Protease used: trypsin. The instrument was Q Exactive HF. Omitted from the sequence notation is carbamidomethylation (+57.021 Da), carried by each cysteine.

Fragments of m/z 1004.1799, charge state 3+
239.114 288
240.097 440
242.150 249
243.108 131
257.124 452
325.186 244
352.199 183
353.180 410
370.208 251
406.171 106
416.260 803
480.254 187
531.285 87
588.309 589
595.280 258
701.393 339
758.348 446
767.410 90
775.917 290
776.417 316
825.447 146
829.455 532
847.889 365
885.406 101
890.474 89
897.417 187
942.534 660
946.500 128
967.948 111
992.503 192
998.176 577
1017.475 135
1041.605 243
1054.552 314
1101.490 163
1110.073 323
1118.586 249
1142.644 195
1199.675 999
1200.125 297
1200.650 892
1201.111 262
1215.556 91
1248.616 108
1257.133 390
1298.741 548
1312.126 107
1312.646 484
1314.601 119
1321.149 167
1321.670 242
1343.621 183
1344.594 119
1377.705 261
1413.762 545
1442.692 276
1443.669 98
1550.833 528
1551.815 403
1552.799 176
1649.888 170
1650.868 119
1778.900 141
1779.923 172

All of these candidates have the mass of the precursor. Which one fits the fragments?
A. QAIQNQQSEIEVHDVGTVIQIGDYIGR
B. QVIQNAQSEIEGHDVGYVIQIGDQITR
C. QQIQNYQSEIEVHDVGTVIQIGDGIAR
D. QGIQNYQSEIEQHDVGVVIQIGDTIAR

C; QQIQNYQSEIEVHDVGTVIQIGDGIAR. b and y ions matched to peaks: 0 for A, 1 for B, 23 for C and 1 for D.

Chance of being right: 99%
Assigned peaks: b_2-18 at 239.114, b_2-17 at 240.097, internal QI at 242.150, internal QN at 243.108, b_2 at 257.124, b_3-18 at 352.199, b_3-17 at 353.180, b_3 at 370.208, internal QNY at 406.171, y_4 at 416.260, b_4-18 at 480.254, y_5 at 531.285, y_6 at 588.309, b_5-17 at 595.280, y_7 at 701.393, b_6-17 at 758.348, y_15-17^2 at 767.410, y_15^2 at 775.917, y_15^2 M+1 at 776.417, y_16^2 at 825.447, y_8 at 829.455, b_14-18^2 at 847.889, b_15-18^2 at 897.417, y_9 at 942.534, p-18^3 at 998.176, y_10 at 1041.605, y_20^2 at 1054.552, b_9-18 at 1101.490, y_21-17^2 at 1110.073, y_21^2 at 1118.586, y_11 at 1142.644, y_12 at 1199.675, y_22^2 at 1200.125, b_10-17 at 1215.556, y_23-17^2 at 1248.616, y_23^2 at 1257.133, y_13 at 1298.741, y_24-17^2 at 1312.646, y_24^2 at 1321.149, b_11-18 at 1343.621, b_11-17 at 1344.594, y_25^2 at 1377.705, y_14 at 1413.762, b_12-18 at 1442.692, b_12-17 at 1443.669, y_15 at 1550.833, y_16 at 1649.888